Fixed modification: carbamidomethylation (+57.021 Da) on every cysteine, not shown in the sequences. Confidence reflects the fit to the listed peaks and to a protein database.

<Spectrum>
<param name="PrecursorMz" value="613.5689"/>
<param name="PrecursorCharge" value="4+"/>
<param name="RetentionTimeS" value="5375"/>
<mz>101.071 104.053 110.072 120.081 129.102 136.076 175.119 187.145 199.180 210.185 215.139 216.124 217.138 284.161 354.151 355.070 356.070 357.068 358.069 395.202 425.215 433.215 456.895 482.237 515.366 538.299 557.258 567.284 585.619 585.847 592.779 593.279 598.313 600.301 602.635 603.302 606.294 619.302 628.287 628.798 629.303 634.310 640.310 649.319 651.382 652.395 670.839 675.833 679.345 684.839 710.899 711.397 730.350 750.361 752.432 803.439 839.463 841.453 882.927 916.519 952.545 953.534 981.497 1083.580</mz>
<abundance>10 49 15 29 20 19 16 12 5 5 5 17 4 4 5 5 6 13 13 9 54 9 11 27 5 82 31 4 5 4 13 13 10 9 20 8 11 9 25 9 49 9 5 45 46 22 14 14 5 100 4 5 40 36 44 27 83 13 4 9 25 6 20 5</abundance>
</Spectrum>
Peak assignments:
mz,ion
175.119,y1 +R
425.215,y3 +YS
538.299,y4 +L
651.382,y5 +I
752.432,y6 +T
839.463,y7 +S
952.545,y8 +L
1083.580,y9 +M
557.258,b11 2+
649.319,b13 2+ +IA
433.215,b13 3+
684.839,b14 2+ +A
456.895,b14 3+
750.361,b15 2+ +M
567.284,b17 3+ +LS
634.310,b6-H2O
640.310,b13-H2O 2+
675.833,b14-H2O 2+
187.145,int. TI-CO
215.139,int. TI
104.053,imm. M
110.072,imm. H
136.076,imm. Y
Putative IDs: {"HSNNKAMTTGAIAAMLSTILYSR": 0.90}
Chemical formula: C104H175N31O33S2 | Matched intensity: 57% | Bond coverage: 10 of 22 | Organism: Homo sapiens | Observed mass: 2450.246 Da | Order not fixed by the main ion series: H1-A11, I12-A13, Y21-S22

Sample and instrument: Source organism: Homo sapiens. Recorded for this sample: extract: K-GG peptide immunoprecipitation; treatment: none. For digestion, trypsin was used. Fragment ions were generated by HCD.